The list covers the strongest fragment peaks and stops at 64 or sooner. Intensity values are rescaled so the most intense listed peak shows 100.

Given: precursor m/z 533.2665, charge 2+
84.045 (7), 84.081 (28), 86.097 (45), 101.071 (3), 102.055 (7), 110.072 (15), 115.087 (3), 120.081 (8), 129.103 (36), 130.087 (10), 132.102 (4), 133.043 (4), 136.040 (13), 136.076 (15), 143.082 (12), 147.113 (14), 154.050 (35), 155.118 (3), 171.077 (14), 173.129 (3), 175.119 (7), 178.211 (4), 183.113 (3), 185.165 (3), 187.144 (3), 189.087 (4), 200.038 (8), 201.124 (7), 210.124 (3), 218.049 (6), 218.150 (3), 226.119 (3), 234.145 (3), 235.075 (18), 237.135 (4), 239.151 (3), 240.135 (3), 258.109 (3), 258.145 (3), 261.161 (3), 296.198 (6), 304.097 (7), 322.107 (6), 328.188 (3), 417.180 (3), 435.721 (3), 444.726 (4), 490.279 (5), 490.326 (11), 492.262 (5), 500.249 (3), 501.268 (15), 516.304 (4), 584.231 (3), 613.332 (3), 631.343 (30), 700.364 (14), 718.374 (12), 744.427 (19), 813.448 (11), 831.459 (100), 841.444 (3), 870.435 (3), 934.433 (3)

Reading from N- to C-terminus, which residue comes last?
Leucine or isoleucine, symbol L/I.

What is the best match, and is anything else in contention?
SM[Oxidation]SLVREDI
Estimated probability: 99%

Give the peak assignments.
imm. E-H2O 84.045, imm. L/I 86.097, imm. E 102.055, y1 132.102, b2-CH4SO 171.077, b2 235.075, b3-CH4SO 258.109, b3-H2O 304.097, b3 322.107, b4-H2O 417.180, VRED internal 500.249, precursor-CH4SO²⁺ 501.268, y5-H2O 613.332, y5 631.343, y6 744.427, y7-H2O 813.448, y7 831.459, b8-CH4SO 870.435, b8 934.433

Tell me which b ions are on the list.
b2, b3 and b8.

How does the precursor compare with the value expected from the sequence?
Using the theoretical m/z of 533.2659, one obtains an error of +1.2 ppm.

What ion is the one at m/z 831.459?
The ion y7 accounts for m/z 831.459: the last 7 residues (SLVREDI), charge 1+.